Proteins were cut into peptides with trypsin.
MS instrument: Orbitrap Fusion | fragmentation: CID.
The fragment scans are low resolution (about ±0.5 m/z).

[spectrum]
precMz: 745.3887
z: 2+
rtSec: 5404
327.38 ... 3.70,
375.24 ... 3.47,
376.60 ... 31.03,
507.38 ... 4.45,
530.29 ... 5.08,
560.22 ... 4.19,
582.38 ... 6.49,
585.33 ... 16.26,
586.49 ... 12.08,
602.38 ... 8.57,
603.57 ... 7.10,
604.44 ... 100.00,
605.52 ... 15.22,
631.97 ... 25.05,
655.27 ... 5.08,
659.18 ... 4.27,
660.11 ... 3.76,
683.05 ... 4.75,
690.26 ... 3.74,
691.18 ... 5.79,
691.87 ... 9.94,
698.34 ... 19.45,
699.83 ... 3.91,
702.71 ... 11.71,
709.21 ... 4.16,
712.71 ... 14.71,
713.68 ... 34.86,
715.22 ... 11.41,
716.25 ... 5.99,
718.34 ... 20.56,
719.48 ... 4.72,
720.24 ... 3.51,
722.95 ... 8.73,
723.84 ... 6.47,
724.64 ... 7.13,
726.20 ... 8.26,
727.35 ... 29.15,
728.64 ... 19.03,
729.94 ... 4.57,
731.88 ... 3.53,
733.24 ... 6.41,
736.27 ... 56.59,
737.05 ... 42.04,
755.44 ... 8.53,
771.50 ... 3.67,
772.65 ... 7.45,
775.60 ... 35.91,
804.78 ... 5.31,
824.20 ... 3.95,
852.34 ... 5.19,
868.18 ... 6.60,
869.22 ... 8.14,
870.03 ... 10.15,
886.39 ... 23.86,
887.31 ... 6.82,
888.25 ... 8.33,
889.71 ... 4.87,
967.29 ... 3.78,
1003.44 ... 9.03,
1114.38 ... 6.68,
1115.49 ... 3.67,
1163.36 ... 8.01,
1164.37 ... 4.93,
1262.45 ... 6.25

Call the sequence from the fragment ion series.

Since the precursor at m/z 745.3887 has charge 2+, its neutral mass is 1488.763 Da.

Stepping through the y ions from the C-terminus, beginning from water plus a proton (19.018):
y1 376.60: +357.58 = K(+229.16)
y2 507.38: +130.78 = M
y3 604.44: +97.06 = P
y4 718.34: +113.90 = N
y5 775.60: +57.26 = G
y7 1003.44: +227.84 = maybe D + L/I, or E + V, or M + P, or N + N; order not shown
y8 1163.36: +159.92 = C(+57.02)
The whole peptide (MH+) lies 326.41 above the last y ion, matching perhaps Y + Y

Reading from the N-terminal end, the b series starts at a proton (1.007):
b? 327.38: +326.37 = perhaps Y + Y
b? 602.38: +275.00 = maybe C(+57.02) + D, or F + Q, or M(+15.99) + Q; order not shown
b? 715.22: +112.84 = L/I
b? 886.39: +171.17 = maybe G + N; order not shown
b? 1114.38: +227.99 = maybe D + L/I, or E + V, or M + P, or N + N; order not shown
From the last b ion up to MH+ less water: 357.38 = K(+229.16)

Between the cleavages of b 602.38 and y 1003.44, by the precursor mass: 115.04 = D

So far the sequence reads <326.37>C[+57.0215]DLGNPMK[+229.1629], with masses in place of the unread parts. Mass does not tell L from I, so L stands for either.

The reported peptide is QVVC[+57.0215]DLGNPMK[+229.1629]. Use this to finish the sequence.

The gap of 326.37 is QVV, calculated 326.195.
Calculated mass 1488.763 Da; observed 1488.763 Da.

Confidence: 0.99
Fragment matches:
- b3, 327.38
- y1, 376.60
- y2, 507.38
- y8++, 582.38
- b5-NH3, 585.33
- b5, 602.38
- y3, 604.44
- y3 iso1, 605.52
- y9++, 631.97
- b6-NH3, 698.34
- b6, 715.22
- b6 iso1, 716.25
- y4, 718.34
- y4 iso1, 719.48
- p-H2O++, 736.27
- b7-NH3, 755.44
- y5, 775.60
- b8, 886.39
- b8 iso1, 887.31
- y7, 1003.44
- b10, 1114.38
- b10 iso1, 1115.49
- y8, 1163.36
- y8 iso1, 1164.37